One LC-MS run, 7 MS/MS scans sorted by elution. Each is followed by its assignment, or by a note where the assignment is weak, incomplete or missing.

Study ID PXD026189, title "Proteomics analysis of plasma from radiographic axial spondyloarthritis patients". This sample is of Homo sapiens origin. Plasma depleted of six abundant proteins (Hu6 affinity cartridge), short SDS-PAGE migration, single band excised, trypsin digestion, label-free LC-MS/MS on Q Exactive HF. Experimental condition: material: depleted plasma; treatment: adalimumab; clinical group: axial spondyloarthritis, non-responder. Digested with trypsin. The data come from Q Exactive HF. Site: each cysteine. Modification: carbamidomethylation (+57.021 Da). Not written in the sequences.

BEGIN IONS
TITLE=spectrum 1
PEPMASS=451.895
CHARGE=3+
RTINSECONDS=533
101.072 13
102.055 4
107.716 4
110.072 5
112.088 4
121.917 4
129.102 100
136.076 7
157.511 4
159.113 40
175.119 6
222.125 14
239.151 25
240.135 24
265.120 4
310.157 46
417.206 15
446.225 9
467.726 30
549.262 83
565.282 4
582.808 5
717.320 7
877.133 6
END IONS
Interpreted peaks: 175.119 -> y(1) +R, 310.157 -> y(4)++ +QCR, 417.206 -> y(6)++ +VN[Deamidated], 467.726 -> y(7)++ +T, 549.262 -> y(8)++ +Y, 239.151 -> b(2)-H2O, 240.135 -> b(2)-NH3, 101.072 -> a(1), 265.120 -> internal-YT, 112.088 -> immonium R-NH3, 136.076 -> immonium Y
Putative peptide: QKYTVN[Deamidated]QCRR (0.85) / QKYTVNQ[Deamidated]CRR (0.15)

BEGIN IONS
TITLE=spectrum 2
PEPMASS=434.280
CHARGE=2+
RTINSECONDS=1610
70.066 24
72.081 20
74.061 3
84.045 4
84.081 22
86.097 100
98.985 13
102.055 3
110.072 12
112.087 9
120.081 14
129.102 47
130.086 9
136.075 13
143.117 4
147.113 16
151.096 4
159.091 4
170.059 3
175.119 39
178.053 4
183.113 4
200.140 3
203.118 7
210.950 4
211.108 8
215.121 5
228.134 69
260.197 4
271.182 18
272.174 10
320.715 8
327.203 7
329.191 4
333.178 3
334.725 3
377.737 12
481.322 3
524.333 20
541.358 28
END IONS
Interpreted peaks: 175.119 -> y(1) +R, 541.358 -> y(4) +PLR, 271.182 -> y(4)++, 320.715 -> y(5)++ +V, 377.737 -> y(6)++ +N, 228.134 -> b(2) +IN, 327.203 -> b(3) +V, 524.333 -> y(4)-NH3, 211.108 -> b(2)-NH3, 200.140 -> a(2), 70.066 -> immonium P, 72.081 -> immonium V, 86.097 -> immonium L/I, 112.087 -> immonium R-NH3
Putative peptide: INVPLRR (0.85)

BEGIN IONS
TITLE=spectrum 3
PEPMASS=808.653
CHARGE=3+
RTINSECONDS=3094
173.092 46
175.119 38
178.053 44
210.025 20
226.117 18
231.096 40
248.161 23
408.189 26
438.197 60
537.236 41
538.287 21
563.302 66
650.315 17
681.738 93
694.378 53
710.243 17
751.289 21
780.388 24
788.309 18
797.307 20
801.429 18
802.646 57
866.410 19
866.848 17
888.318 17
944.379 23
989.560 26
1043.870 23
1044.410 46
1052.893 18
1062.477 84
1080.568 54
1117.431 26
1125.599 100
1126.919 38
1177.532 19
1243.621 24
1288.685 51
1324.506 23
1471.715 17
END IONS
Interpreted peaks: 248.161 -> y(2) +TK, 408.189 -> y(3) +C, 537.236 -> y(4) +E, 650.315 -> y(5) +I, 1062.477 -> y(9), 1052.893 -> y(18)++, 751.289 -> y(19)+++ +F, 173.092 -> b(2) +AT, 681.738 -> b(12)++, 710.243 -> b(13)++ +G, 866.848 -> y(15)-H2O++, 1117.431 -> y(19)-H2O++, 802.646 -> prec-H2O+++
Putative peptide: ATFGCHDGYSLDGPEEIECTK with a calcium ion in place of two protons (+37.947 Da) (unlocalised) (0.40)

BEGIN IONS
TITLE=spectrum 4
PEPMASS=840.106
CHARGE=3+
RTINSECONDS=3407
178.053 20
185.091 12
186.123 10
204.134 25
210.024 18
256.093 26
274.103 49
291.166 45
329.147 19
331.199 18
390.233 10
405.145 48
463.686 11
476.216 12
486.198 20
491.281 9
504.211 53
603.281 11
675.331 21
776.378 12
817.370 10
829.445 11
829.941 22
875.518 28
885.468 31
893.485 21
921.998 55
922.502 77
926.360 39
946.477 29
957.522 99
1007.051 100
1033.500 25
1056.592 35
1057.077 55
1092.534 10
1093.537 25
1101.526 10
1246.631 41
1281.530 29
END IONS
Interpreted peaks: 204.134 -> y(2) +GK, 291.166 -> y(3) +S, 390.233 -> y(4) +V, 491.281 -> y(5) +T, 875.518 -> y(9), 829.445 -> y(16)++, 893.485 -> y(17)++ +K, 921.998 -> y(18)++ +G, 957.522 -> y(19)++ +A, 1007.051 -> y(20)++ +V, 1056.592 -> y(21)++ +V, 274.103 -> b(3) +GSE, 405.145 -> b(4) +M, 504.211 -> b(5) +V, 603.281 -> b(6) +V, 186.123 -> y(2)-H2O, 256.093 -> b(3)-H2O, 486.198 -> b(5)-H2O, 476.216 -> a(5), 829.941 -> y(16)++ M+1, 922.502 -> y(18)++ M+1
Putative peptide: GSEMVVAGKLQ[Deamidated]DRGPDVLTATVSGK selected as M+2 (0.90)

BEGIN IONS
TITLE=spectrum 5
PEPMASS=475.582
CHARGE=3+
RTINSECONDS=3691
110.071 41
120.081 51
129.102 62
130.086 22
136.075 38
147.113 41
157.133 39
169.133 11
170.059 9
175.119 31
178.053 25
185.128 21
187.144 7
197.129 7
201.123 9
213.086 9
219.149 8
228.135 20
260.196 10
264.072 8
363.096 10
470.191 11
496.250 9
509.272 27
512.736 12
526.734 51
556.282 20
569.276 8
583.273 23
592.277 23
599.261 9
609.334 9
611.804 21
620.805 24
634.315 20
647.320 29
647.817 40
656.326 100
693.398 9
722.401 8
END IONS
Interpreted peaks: 147.113 -> y(1) +K, 260.196 -> y(2) +I, 187.144 -> y(3)++ +I, 556.282 -> y(10)++, 620.805 -> y(11)++ +E, 656.326 -> y(12)++ +A, 185.128 -> b(2) +IA, 129.102 -> y(1)-H2O, 130.086 -> y(1)-NH3, 611.804 -> y(11)-H2O++, 647.320 -> y(12)-H2O++, 647.817 -> y(12)-NH3++, 157.133 -> a(2), 201.123 -> internal-LS
Putative peptide: IAELSATAQEIIK plus a calcium ion in place of two protons (+37.947 Da), site not determined (0.90)

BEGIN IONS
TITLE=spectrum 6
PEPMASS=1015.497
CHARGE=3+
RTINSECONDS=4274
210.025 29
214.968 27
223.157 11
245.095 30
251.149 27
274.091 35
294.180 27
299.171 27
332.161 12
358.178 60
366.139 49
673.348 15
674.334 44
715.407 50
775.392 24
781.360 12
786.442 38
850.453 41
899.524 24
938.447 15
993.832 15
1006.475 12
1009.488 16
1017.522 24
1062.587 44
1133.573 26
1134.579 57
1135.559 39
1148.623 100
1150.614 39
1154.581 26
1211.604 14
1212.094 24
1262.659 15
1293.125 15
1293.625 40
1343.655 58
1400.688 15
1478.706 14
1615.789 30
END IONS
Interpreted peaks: 674.334 -> y(6), 775.392 -> y(7) +T, 938.447 -> y(8) +Y, 1134.579 -> y(10) +PV, 1262.659 -> y(11) +K, 1615.789 -> y(14) +HTD, 1154.581 -> y(20)++, 1212.094 -> y(21)++ +D, 1293.625 -> y(22)++ +Y, 1400.688 -> y(24)++ +IT, 245.095 -> b(2) +M[Oxidation]P, 358.178 -> b(3) +I, 1135.559 -> b(19)++, 294.180 -> b(3)-CH4SO, 1009.488 -> prec-H2O+++
Putative peptide: M[Oxidation]PITYDN[Deamidated]GFLFIHTDKPVYTPDQ[Deamidated]SVK (0.70) / M[Oxidation]PITYDNGFLFIHTDKPVYTPDQ[Deamidated]SVK selected as M+1 (0.10)

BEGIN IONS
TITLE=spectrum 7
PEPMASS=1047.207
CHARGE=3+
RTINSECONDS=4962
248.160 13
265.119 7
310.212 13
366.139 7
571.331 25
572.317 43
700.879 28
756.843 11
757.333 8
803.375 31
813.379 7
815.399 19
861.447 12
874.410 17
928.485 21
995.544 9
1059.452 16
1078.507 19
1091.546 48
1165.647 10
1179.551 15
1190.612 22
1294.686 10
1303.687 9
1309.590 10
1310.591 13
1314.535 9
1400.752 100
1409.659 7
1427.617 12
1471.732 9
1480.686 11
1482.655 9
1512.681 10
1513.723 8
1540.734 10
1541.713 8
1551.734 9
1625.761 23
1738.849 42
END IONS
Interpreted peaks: 572.317 -> y(5), 815.399 -> y(7) +QD, 928.485 -> y(8) +I, 1091.546 -> y(9) +Y, 1190.612 -> y(10) +V, 1303.687 -> y(11) +L, 1400.752 -> y(12) +P, 700.879 -> y(12)++, 1059.452 -> b(9), 1512.681 -> b(13), 756.843 -> b(13)++, 1625.761 -> b(14) +L, 813.379 -> b(14)++, 1738.849 -> b(15) +I, 310.212 -> internal-PLV
Putative peptide: VVSMDENFHPLNELIPLVYIQDPKGN[Deamidated]R selected as M+1 (0.70) / VVSMDENFHPLNELIPLVYIQ[Deamidated]DPKGNR selected as M+1 (0.15)